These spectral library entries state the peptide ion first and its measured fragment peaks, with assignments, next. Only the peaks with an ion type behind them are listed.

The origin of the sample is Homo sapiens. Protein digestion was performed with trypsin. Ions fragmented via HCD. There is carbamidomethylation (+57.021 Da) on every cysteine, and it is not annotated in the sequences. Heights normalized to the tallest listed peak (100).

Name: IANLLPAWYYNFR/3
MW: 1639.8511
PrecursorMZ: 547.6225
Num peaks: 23
120.081 39 Imm-F
136.075 100 Imm-Y
141.102 12 internal-PA-CO
157.133 12 a2
158.092 15 y1-NH3
159.091 93 Imm-W
169.097 18 internal-PA
175.118 46 y1
185.128 11 b2
186.087 22 internal-AN
199.179 5 internal-LL-CO
200.139 18 internal-NL-CO
227.175 5 internal-LL
228.133 5 internal-NL
278.113 6 internal-YN
299.170 43 b3
305.160 11 y2-NH3
322.188 5 y2
355.175 6 internal-PAW
412.254 5 b4
436.228 14 y3
599.287 20 y4
762.360 22 y5
Conf.: secure, 99%

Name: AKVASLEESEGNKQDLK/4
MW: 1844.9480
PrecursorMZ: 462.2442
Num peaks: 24
102.055 49 Imm-E
129.102 100 y1-H2O
130.086 22 y1-NH3
147.113 45 y1
171.112 7 internal-VA
173.128 11 internal-SL-CO
189.087 8 internal-ES-CO
199.071 9 internal-ES-H2O
200.139 9 b2
201.123 8 internal-SL
217.081 8 internal-ES
242.186 8 y2-H2O
260.196 57 y2
375.223 6 y3
401.723 10 y7++
439.266 12 b5-H2O
457.276 19 b5
509.761 22 y9++
565.276 12 y10-H2O++
570.360 10 b6
574.278 16 y10++
629.798 21 y11-H2O++
638.803 18 y11++
802.440 10 y7
Conf.: secure, 99%